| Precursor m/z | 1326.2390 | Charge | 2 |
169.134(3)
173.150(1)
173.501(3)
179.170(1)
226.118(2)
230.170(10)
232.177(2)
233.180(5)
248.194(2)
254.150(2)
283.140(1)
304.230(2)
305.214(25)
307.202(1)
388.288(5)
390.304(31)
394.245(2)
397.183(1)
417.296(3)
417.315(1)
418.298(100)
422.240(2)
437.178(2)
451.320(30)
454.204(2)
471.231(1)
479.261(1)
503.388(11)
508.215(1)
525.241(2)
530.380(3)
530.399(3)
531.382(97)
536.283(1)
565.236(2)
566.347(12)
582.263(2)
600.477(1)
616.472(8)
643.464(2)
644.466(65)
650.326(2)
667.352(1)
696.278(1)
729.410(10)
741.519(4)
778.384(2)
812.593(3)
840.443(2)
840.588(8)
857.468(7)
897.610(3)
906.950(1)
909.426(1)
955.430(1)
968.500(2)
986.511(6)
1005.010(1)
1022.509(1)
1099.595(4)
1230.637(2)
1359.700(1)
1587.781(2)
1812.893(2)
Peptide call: [+304.2071]-LILPVGPAGGNQMLEQYDK[+304.2071], confident, 99%
Modified residues: a TMTpro tag on the N-terminus and a TMTpro tag on K19 | Precursor mass error: -0.6 ppm | Matched intensity: 85% | Cleavages seen: 13 of 18 | Taxon: Rattus norvegicus | Order taken from the database: P7-Q12
Peak identities: b1 at 418.30, b2 at 531.38, b3 at 644.47, a1 at 390.30, y1 at 451.32, whole tag at 305.21, y2 at 566.35, a2 at 503.39, y3 at 729.41, a3 at 616.47, b5 at 840.59, y4 at 857.47, y5 at 986.51, y6 at 1099.60, b4 at 741.52, b6 at 897.61, a5 at 812.59, internal PVG at 254.15, y4-17 at 840.44, internal PVGPA at 422.24, y7 at 1230.64, internal PAGGNQ at 525.24, internal GPA at 226.12, y5-18 at 968.50, internal PAGGN at 397.18, internal GPAG at 283.14, internal PVGPAG at 479.26

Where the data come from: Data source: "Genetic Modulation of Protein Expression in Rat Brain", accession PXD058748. The sample analysed here came from Rattus norvegicus. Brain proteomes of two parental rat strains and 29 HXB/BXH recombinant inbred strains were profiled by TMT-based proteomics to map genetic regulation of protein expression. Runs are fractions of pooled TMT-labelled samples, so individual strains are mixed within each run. Sample conditions: material: whole brain. Peptides were produced with trypsin as the protease. Precursors were fragmented using HCD; instrument: Orbitrap Fusion.